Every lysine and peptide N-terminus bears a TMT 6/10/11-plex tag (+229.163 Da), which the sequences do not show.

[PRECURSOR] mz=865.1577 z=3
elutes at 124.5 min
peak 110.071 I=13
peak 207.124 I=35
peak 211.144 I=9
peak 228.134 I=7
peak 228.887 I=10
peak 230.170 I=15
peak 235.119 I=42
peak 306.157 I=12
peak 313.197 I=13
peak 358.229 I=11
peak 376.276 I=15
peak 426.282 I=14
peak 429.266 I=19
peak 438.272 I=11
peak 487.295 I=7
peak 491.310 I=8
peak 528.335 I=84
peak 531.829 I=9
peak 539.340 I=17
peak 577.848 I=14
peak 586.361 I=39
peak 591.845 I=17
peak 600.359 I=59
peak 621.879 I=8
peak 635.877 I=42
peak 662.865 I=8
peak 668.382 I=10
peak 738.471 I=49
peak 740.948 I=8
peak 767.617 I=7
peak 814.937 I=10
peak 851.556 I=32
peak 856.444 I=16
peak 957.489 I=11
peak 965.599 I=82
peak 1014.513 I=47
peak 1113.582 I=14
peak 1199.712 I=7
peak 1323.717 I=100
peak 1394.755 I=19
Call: QAVPLINPHAPLVGTGMEYK
Match confidence: firm
Next best: none
Elemental formula: C113[13C]8H195N27[15N]2O31S
Calculated monoisotopic mass: 2592.4504 Da
Precursor mass error: +0.4 ppm
Share of listed intensity explained: 86%
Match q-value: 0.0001
Measured neutral mass: 2592.451 Da
Residues whose order the peaks leave open: P4-L5, P8-H9, P11-L12, G16-M17
Explained peaks:
peak 110.071 I=13 imm(H)
peak 207.124 I=35 int. PH-CO
peak 211.144 I=9 int. PL
peak 228.134 I=7 int. IN
peak 228.887 I=10 n/a
peak 230.170 I=15 intact tag
peak 235.119 I=42 int. PH
peak 306.157 I=12 int. PHA
peak 313.197 I=13 n/a
peak 358.229 I=11 b1
peak 376.276 I=15 y1
peak 426.282 I=14 n/a
peak 429.266 I=19 b2
peak 438.272 I=11 int. PLIN
peak 487.295 I=7 n/a
peak 491.310 I=8 n/a
peak 528.335 I=84 b3
peak 531.829 I=9 n/a
peak 539.340 I=17 y2
peak 577.848 I=14 n/a
peak 586.361 I=39 n/a
peak 591.845 I=17 b9-NH3++
peak 600.359 I=59 b9++
peak 621.879 I=8 n/a
peak 635.877 I=42 b10++
peak 662.865 I=8 n/a
peak 668.382 I=10 y3
peak 738.471 I=49 b5
peak 740.948 I=8 b12++
peak 767.617 I=7 n/a
peak 814.937 I=10 y13++
peak 851.556 I=32 b6
peak 856.444 I=16 y5
peak 957.489 I=11 y6
peak 965.599 I=82 b7
peak 1014.513 I=47 y7
peak 1113.582 I=14 y8
peak 1199.712 I=7 b9
peak 1323.717 I=100 y10
peak 1394.755 I=19 y11

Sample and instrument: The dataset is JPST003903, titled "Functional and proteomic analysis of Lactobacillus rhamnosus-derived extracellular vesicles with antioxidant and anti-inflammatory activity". The sample under study is from Lacticaseibacillus rhamnosus. Experimental condition: strain: BS-Pro-8 (KCTC 15876BP); material: bacterial vesicles (extracellular vesicles and cell-derived vesicles, pooled); method: TMT 6-plex, nano-LC C18, Orbitrap Exploris 480; tmt channels: extracellular vesicles and cell-derived vesicles. The proteins underwent trypsin digestion. Fragmentation: HCD.